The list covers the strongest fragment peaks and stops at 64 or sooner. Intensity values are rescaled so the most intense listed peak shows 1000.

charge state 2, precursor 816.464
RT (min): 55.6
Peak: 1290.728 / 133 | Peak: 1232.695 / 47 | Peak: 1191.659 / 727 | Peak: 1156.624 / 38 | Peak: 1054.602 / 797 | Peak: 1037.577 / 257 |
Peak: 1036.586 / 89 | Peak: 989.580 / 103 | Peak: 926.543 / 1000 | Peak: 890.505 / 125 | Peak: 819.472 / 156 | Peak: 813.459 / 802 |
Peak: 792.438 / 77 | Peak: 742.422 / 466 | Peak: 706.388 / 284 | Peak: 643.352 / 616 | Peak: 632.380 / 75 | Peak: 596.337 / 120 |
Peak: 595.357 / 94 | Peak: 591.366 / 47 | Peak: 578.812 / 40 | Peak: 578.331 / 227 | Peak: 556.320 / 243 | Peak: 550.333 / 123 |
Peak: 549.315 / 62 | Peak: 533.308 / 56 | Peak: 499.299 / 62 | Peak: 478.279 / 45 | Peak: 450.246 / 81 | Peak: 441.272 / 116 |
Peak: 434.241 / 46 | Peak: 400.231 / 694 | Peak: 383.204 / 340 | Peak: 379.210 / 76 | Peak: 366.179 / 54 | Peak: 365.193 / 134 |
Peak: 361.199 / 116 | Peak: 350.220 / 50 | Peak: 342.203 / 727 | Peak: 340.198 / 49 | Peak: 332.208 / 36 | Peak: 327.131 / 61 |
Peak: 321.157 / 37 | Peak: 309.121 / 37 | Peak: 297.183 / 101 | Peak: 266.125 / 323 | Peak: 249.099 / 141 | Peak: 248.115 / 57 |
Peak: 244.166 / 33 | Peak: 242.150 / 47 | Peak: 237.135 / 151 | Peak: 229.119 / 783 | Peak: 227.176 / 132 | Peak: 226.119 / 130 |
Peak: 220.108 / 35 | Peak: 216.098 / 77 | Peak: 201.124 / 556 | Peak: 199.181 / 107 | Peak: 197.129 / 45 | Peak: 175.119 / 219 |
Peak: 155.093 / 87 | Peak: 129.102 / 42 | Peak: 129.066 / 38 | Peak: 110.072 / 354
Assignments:
110.072: imm H
175.119: y1
197.129: internal VP
199.181: internal IL-CO
201.124: a2
226.119: internal PQ
227.176: internal IL
229.119: b2
237.135: internal VH
242.150: internal QL
266.125: internal HQ
342.203: b3
350.220: internal LVH
365.193: internal VHQ
379.210: internal HQL
383.204: y3-NH3
400.231: y3
441.272: b4
450.246: internal HQLA
478.279: internal LVHQ
499.299: y4
550.333: a5
556.320: y5
578.331: b5
596.337: y11(2+)
643.352: y6
706.388: b6
742.422: y7
813.459: y8
819.472: b7
890.505: b8
926.543: y9
989.580: b9
1036.586: y10-H2O
1037.577: y10-NH3
1054.602: y10
1191.659: y11
1232.695: b12
1290.728: y12
Best match: DILVHQLAVSGVPQR
Confidence: 0.99
Mods: none | Intensity explained: 88% | Cleavages seen: 12 of 14 | Protein match: Transketolase-like protein 2 (TKTL2, Q9H0I9) | Location: 585-599 | Measured neutral mass: 1630.913 Da | Order taken from the database: D1-I2, P13-Q14

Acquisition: In terms of species, the sample is from Homo sapiens. The spectra were recorded with HCD fragmentation.